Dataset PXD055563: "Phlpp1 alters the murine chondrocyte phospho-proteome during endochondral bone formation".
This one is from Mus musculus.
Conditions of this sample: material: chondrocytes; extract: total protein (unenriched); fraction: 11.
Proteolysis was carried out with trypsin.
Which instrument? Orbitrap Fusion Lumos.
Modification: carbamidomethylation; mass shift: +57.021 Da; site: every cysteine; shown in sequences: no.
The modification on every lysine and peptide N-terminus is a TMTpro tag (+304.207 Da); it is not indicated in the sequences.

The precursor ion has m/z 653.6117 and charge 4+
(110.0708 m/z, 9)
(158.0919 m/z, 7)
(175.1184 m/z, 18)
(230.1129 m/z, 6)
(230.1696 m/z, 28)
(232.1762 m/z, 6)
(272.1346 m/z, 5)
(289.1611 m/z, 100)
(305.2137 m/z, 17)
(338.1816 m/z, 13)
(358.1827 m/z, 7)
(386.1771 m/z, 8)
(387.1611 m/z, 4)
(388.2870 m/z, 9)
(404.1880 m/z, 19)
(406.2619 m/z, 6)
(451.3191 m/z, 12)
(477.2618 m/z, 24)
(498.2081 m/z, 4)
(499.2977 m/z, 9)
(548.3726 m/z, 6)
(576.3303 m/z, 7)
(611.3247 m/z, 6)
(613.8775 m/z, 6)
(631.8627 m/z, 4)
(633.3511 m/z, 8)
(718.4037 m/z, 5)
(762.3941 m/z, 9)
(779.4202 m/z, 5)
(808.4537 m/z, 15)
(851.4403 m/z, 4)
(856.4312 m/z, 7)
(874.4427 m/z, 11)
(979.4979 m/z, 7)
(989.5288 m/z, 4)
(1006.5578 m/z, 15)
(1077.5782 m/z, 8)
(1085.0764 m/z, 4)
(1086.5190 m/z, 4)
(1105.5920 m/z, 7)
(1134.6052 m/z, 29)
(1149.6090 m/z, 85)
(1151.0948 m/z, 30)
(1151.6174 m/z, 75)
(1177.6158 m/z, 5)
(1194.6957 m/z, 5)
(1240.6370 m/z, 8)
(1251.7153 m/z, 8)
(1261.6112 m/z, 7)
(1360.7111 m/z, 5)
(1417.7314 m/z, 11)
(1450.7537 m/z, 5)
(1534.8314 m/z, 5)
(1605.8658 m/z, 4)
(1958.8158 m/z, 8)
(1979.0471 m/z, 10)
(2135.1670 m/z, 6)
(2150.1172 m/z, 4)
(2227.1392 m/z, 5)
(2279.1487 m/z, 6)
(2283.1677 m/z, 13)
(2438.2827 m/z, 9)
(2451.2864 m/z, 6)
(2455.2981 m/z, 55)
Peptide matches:
1. GDVGEKGPEGAP(ox)GKDGGR - likely
Labelled peaks: y_1-NH3 = 158.0919 | y_1 = 175.1184 | y_3-NH3 = 272.1346 | y_3 = 289.1611 | intact tag = 305.2137 | y_4-H2O = 386.1771 | y_4-NH3 = 387.1611 | y_4 = 404.1880 | b_2 = 477.2618 | b_3 = 576.3303 | b_4 = 633.3511 | internal P(ox)GKD = 718.4037 | b_5 = 762.3941 | b_12-NH3++ = 851.4403 | y_7-NH3 = 989.5288 | y_7 = 1006.5578 | y_9 = 1134.6052 | b_6 = 1194.6957 | b_7 = 1251.7153 | y_11 = 1360.7111 | y_12 = 1417.7314 | b_10 = 1534.8314 | b_11 = 1605.8658 | y_16 = 2135.1670